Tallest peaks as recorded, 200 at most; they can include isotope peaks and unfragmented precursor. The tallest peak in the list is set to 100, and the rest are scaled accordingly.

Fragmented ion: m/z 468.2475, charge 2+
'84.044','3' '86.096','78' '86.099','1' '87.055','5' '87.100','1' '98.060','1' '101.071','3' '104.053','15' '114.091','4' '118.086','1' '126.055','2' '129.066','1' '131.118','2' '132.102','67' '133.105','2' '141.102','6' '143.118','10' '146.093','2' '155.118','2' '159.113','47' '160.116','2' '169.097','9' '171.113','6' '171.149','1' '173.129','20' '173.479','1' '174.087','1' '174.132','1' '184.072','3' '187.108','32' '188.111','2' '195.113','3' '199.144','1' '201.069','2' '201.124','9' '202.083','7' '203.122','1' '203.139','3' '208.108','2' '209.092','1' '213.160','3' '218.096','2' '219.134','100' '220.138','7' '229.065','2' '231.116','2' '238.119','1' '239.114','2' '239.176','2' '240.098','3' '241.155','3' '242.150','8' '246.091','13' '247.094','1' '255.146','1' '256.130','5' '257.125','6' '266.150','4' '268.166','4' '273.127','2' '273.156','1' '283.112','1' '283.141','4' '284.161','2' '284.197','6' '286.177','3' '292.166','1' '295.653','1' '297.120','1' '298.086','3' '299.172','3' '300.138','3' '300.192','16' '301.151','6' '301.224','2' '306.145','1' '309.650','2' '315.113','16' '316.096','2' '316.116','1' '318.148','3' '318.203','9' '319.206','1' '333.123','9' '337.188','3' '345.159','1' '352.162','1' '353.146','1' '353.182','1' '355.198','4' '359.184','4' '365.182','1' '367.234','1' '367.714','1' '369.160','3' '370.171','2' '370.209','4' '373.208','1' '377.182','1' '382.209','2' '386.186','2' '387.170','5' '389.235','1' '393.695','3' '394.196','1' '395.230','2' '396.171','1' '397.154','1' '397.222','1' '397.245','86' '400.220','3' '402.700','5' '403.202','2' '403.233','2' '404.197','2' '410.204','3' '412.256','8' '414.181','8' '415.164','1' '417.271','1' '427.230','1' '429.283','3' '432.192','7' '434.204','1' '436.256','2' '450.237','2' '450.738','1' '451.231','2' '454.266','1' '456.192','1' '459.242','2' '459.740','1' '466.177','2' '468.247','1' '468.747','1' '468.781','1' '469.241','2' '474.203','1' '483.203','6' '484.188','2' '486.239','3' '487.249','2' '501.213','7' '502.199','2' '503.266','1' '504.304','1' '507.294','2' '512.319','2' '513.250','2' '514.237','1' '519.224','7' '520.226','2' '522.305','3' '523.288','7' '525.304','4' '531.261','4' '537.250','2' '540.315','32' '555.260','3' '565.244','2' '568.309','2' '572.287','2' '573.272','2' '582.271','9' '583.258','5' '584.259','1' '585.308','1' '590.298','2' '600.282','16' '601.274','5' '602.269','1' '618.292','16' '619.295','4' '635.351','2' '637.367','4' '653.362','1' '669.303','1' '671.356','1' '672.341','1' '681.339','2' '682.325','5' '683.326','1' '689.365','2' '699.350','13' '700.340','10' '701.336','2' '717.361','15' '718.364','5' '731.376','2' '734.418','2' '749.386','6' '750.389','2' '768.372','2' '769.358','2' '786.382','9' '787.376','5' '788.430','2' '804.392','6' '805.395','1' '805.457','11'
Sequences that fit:
* SVMNSVVSL (firm)
Modifications: none
Elemental formula: C39H70N10O14S
Calculated monoisotopic mass: 934.4794 Da
Precursor error: +1.2 ppm
From protein: Eukaryotic translation initiation factor 3 subunit M (EIF3M, Q7L2H7)
Residues: 62-70
Precursor neutral mass: 934.480 Da
Order taken from the database: S1-V2
Ion assignments: 86.10 (immonium L/I) | 87.06 (immonium N) | 87.10 (immonium L/I 13C) | 104.05 (immonium M) | 114.09 (y1-H2O) | 132.10 (y1) | 133.11 (y1 13C) | 159.11 (a2) | 160.12 (a2 13C) | 169.10 (b2-H2O) | 171.15 (internal VV-CO) | 174.09 (internal NS-CO) | 184.07 (internal NS-H2O) | 187.11 (b2) | 188.11 (b2 13C) | 199.14 (internal VV) | 201.12 (y2-H2O) | 202.08 (internal NS) | 203.12 (internal VM-CO) | 218.10 (internal MN-CO) | 219.13 (y2) | 220.14 (y2 13C) | 231.12 (internal VM) | 246.09 (internal MN) | 247.09 (internal MN 13C) | 268.17 (internal SVV-H2O) | 283.14 (internal NSV-H2O) | 286.18 (internal SVV) | 300.14 (b3-H2O) | 300.19 (y3-H2O) | 301.15 (internal NSV) | 315.11 (internal MNS-H2O) | 316.12 (internal MNS-H2O 13C) | 318.15 (b3) | 318.20 (y3) | 319.21 (y3 13C) | 333.12 (internal MNS) | 345.16 (internal VMN) | 373.21 (internal SVVS) | 400.22 (internal NSVV) | 404.20 (a4) | 414.18 (b4-H2O) | 415.16 (b4-NH3) | 417.27 (y4) | 432.19 (b4) | 459.24 (precursor-H2O++) | 459.74 (precursor-H2O++ 13C) | 468.25 (precursor++) | 468.75 (precursor++ 13C) | 501.21 (b5-H2O) | 502.20 (b5-NH3) | 504.30 (y5) | 519.22 (b5) | 520.23 (b5 13C) | 590.30 (a6) | 600.28 (b6-H2O) | 618.29 (b6) | 619.30 (b6 13C) | 689.37 (a7) | 699.35 (b7-H2O) | 700.34 (b7-NH3) | 717.36 (b7) | 718.36 (b7 13C) | 731.38 (y7-H2O) | 749.39 (y7) | 750.39 (y7 13C) | 786.38 (b8-H2O) | 804.39 (b8) | 805.40 (b8 13C)
Likely co-fragmented peptide: GLLQQPPAL, charge 2, m/z 468.78; its peaks: 171.11 (b2) | 203.14 (y2) | 284.20 (b3) | 397.25 (y4) | 412.26 (b4) | 525.30 (y5) | 540.32 (b5) | 637.37 (b6) | 653.36 (y6) | 734.42 (b7) | 805.46 (b8)

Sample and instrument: Source organism: Homo sapiens. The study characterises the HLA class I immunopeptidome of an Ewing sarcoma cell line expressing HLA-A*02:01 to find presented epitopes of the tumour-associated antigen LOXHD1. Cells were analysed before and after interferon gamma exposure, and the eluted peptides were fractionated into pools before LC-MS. Experimental condition: run type: fraction series; strain: SK-N-MC expressing HLA-A*02:01; material: cells; health: Ewing sarcoma; treatment: interferon gamma; dose: 100 IU/mL; time: 24 h; extract: HLA class I peptides (bb7.2 immunoprecipitation); fraction: 2. Was there a digestion step? No, the peptides were measured without protease treatment. Tandem mass spectra were obtained on Orbitrap Fusion by means of HCD fragmentation.